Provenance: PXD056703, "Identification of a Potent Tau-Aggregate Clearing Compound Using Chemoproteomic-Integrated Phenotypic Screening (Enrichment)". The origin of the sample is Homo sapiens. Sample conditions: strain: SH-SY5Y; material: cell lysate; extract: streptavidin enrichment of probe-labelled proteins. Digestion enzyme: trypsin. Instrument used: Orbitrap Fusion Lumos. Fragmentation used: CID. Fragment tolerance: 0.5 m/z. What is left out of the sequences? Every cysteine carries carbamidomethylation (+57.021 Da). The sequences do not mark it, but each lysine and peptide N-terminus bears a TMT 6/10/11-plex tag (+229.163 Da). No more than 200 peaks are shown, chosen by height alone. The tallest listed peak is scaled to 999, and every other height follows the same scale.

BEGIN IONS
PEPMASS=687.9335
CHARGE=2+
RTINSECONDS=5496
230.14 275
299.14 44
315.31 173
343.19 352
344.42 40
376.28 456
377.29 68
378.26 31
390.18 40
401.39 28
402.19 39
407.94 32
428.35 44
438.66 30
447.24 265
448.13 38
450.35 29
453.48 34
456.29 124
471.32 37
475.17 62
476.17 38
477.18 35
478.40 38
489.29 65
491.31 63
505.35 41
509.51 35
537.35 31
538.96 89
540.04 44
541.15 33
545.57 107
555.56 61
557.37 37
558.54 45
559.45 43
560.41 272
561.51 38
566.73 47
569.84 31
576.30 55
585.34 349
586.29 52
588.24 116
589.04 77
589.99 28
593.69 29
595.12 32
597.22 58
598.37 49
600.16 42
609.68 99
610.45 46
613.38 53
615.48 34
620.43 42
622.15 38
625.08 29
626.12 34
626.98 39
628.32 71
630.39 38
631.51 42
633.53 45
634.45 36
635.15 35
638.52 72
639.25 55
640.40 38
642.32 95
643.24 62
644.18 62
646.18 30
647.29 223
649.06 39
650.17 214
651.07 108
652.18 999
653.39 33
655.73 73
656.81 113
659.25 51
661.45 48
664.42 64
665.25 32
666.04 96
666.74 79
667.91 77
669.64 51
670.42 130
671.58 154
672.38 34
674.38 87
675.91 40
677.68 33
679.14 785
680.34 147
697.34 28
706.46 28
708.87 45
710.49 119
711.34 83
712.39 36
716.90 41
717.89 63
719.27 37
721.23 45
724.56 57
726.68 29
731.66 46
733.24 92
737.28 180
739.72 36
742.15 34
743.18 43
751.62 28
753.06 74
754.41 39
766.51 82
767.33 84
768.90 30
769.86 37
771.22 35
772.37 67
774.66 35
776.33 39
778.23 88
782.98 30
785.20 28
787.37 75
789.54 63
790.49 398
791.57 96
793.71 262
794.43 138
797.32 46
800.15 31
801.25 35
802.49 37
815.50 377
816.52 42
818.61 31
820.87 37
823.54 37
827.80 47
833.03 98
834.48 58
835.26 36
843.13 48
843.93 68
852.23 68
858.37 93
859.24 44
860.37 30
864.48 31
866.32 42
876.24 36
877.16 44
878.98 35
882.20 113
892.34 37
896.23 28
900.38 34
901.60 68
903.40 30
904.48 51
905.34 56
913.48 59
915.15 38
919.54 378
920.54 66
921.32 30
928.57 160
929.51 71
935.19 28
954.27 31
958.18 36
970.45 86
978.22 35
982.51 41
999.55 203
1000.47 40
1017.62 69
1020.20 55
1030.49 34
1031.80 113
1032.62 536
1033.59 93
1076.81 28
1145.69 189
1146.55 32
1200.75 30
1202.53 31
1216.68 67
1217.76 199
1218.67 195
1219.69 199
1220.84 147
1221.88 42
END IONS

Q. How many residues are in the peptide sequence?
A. Length: 8 residues.

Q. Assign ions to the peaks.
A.
a1	315.31
b1	343.19
y1	376.28
y1+i	377.29
a2	428.35
y2	447.24
y2+i	448.13
b2	456.29
a3	557.37
y3	560.41
y3+i	561.51
b3	585.34
b3+i	586.29
precursor-H2O^2	679.14
y5	790.49
y5+i	791.57
b5	815.50
b5+i	816.52
y6	919.54
y6+i	920.54
b6	928.57
b6+i	929.51
b7	999.55
b7+i	1000.47
y7	1032.62
y7+i	1033.59

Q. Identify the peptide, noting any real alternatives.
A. LIETELAK
How sure: confident, 98%
Not ruled out: none close

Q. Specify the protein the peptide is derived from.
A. Microtubule cross-linking factor 2 (MTCL2, O94964), residues 338 to 345.

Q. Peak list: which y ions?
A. y1, y2, y3, y5, y6 and y7.

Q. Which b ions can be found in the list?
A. b1, b2, b3, b5, b6 and b7.